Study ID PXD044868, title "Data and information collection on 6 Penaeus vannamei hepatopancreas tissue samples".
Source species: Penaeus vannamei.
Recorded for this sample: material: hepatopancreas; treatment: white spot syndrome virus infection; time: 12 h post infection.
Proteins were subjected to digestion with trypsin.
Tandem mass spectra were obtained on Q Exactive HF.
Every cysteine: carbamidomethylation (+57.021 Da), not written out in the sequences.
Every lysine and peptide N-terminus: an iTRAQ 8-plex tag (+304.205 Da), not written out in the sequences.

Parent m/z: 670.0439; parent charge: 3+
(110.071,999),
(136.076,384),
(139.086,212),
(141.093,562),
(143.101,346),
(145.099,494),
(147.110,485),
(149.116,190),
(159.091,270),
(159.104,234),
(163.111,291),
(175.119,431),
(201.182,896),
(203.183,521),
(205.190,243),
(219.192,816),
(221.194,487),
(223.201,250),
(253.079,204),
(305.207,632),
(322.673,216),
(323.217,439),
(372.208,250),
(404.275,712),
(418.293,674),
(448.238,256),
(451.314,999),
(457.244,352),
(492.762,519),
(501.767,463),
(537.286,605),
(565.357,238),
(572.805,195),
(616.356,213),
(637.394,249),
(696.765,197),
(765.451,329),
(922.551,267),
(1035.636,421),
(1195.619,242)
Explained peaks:
110.071: imm(H)
451.314: y1
537.286: b8 2+
492.762: b7-H2O 2+
501.767: b7 2+
457.244: b6-H2O 2+
765.451: y4
159.091: imm(W)
372.208: b4 2+
637.394: y2
322.673: b3 2+
616.356: a3
572.805: b9 2+
Rank 1: AHMVSTAAAVGAWK
Confidence in the match: confident
Modified residues: only the fixed ones; Chemical formula: C76[13C]14H146N24[15N]2O23S; Monoisotopic mass: 2007.1185 Da; Error: -4.3 ppm; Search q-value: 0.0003; Taxon: Penaeus vannamei